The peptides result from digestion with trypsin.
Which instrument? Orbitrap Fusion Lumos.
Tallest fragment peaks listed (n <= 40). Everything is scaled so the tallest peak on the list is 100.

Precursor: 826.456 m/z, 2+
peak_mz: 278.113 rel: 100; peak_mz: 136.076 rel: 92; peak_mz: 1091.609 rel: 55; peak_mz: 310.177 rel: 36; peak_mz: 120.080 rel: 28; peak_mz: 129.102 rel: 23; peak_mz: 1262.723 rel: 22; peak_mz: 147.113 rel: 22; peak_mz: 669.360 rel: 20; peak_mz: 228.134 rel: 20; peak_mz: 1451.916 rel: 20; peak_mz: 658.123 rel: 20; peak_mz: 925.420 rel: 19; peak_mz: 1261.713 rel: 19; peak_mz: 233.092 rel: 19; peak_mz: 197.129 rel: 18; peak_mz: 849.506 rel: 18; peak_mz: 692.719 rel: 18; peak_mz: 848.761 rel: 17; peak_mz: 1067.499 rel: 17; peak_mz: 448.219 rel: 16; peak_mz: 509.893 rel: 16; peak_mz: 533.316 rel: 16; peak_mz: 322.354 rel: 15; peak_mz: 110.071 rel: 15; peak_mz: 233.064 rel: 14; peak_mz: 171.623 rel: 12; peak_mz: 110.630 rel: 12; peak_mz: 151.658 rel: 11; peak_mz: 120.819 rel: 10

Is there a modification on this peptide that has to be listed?
No, none to report.

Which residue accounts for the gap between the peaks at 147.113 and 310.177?
Delta = 163.064; match: tyrosine (Y) (residue mass 163.063).

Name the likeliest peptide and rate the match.
YNLGINQLEALIYK (confidence 0.99)

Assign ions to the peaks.
129.102 -> y(1)-H2O; 136.076 -> imm. Y; 147.113 -> y(1); 228.134 -> internal NL; 278.113 -> b(2); 310.177 -> y(2); 448.219 -> b(4); 849.506 -> y(7); 1091.609 -> y(9); 1261.713 -> y(11); 1262.723 -> y(11) isotope